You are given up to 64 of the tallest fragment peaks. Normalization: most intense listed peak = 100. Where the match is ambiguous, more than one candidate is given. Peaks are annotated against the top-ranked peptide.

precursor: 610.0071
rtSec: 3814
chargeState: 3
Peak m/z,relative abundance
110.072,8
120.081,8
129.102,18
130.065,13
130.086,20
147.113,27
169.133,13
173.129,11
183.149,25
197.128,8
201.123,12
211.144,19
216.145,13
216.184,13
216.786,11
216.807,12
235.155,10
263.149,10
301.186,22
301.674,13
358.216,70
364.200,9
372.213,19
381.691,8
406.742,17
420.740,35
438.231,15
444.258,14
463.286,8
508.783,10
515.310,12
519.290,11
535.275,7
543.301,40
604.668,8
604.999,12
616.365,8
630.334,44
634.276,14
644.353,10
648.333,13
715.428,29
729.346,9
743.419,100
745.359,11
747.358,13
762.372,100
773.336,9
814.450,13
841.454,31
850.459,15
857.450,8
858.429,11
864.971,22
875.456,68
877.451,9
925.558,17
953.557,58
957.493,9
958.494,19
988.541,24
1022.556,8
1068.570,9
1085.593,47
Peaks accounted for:
- y1+ +K, 147.113
- y4+ +RTD, 519.290
- y5+ +E, 648.333
- y6+ +N, 762.372
- y6++, 381.691
- y7+ +I, 875.456
- y7++, 438.231
- y8+ +L, 988.541
- y9+ +P, 1085.593
- y9++, 543.301
- y13++, 814.450
- y14++ +T, 864.971
- b2+ +VT, 201.123
- b4+ +SR, 444.258
- b5+ +W, 630.334
- b6+ +I, 743.419
- b6++, 372.213
- b7++ +P, 420.740
- b8+ +L, 953.557
- b14++, 841.454
- y1-H2O+, 129.102
- y1-NH3+, 130.086
- y7-H2O+, 857.450
- y7-NH3+, 858.429
- y9-NH3+, 1068.570
- a2+, 173.129
- a6+, 715.428
- a8+, 925.558
- internal IP-CO, 183.149
- internal IP, 211.144
Peptide: VTSRWIPLINERTDK
How sure: 0.99
Chemical formula: C81H134N24O24
Monoisotopic mass: 1827.0003 Da
Explained intensity: 66%
Protein's organism: Mus musculus
Observed mass: 1826.999 Da
Order not shown by the fragments: S3-R4, R12-D14

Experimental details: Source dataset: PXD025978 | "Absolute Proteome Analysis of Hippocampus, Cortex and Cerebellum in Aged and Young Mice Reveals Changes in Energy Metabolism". This sample is of Mus musculus origin. Experimental condition: strain: C57BL/10J; extract: SDS lysate, MED FASP LysC and trypsin digest. Protease: trypsin. Instrument: Q Exactive HF, HCD.